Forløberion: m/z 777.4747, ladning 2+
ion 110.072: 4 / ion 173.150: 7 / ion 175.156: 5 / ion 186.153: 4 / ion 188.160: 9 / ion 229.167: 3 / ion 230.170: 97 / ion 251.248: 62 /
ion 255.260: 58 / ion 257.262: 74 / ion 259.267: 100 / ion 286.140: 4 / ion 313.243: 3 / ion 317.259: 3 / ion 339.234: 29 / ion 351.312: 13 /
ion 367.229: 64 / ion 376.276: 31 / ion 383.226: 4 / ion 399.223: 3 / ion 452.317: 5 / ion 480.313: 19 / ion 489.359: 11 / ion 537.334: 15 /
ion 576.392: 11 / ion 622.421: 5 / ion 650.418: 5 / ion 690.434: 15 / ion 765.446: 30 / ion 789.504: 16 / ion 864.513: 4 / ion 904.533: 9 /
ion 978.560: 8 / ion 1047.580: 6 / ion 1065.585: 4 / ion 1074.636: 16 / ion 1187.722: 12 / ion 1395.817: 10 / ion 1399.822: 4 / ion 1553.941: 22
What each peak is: 376.276 = y1 | 489.359 = y2 | 576.392 = y3 | 690.434 = y4 | 789.504 = y5 | 904.533 = y6 | 1074.636 = y8 | 1187.722 = y9 | 367.229 = b1 | 480.313 = b2 | 537.334 = b3 | 650.418 = b4 | 765.446 = b5 | 383.226 = b5 2+ | 864.513 = b6 | 978.560 = b7 | 1065.585 = b8 | 1047.580 = b8-H2O | 339.234 = a1 | 452.317 = a2 | 622.421 = a4 | 1553.941 = precursor | 286.140 = internal-GID | 399.223 = internal-IGID | 110.072 = imm H | 230.170 = intact tag
Match: [TMT6plex]-HIGIDVNSIK[TMT6plex]
Confidence in the match: 99%
Close rivals: none
Modified residues: a TMT 6/10/11-plex tag on the N-terminus and a TMT 6/10/11-plex tag on K10
Mass error: +0.4 ppm
Explained intensity: 56%
Measured neutral mass: 1552.935 Da

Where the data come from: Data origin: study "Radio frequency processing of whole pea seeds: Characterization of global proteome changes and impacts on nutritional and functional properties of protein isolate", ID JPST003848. The specimen is from Lathyrus oleraceus subsp. oleraceus. Experimental condition: material: seed protein isolate. Proteins were digested with trypsin. Source instrument: Q Exactive.